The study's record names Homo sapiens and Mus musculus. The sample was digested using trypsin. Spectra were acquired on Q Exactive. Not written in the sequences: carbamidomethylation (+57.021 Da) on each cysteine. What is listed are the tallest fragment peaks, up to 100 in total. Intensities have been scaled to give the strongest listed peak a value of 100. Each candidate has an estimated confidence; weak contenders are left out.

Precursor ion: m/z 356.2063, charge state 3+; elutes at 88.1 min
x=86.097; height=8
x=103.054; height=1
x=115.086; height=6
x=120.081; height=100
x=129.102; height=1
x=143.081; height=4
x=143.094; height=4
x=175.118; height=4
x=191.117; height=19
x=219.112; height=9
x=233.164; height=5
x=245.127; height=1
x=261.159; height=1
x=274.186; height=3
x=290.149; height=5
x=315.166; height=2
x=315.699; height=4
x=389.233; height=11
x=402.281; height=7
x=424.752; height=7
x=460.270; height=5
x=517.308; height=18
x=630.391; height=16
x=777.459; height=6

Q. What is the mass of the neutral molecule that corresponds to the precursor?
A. The neutral mass is 1065.597 Da, from (m/z − 1.00728) × 3.

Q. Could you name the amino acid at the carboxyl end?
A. Arginine [R].

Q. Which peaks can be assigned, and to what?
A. [(175.12, "y1 +R"), (274.19, "y2 +V"), (402.28, "y3 +K"), (517.31, "y4 +D"), (630.39, "y5 +I"), (315.70, "y5 2+"), (777.46, "y6 +F"), (389.23, "y6 2+"), (424.75, "y7 2+ +A"), (460.27, "y8 2+ +A"), (219.11, "b2 +FA"), (290.15, "b3 +A"), (191.12, "a2"), (115.09, "int(AA-CO)"), (143.08, "int(AA)"), (233.16, "int(FI-CO)"), (261.16, "int(FI)"), (86.10, "immonium L/I"), (120.08, "immonium F")]

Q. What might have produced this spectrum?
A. FAAFIDKVR, probability 0.99

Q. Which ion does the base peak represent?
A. Peak at m/z 120.081, assigned immonium F: the immonium ion of phenylalanine.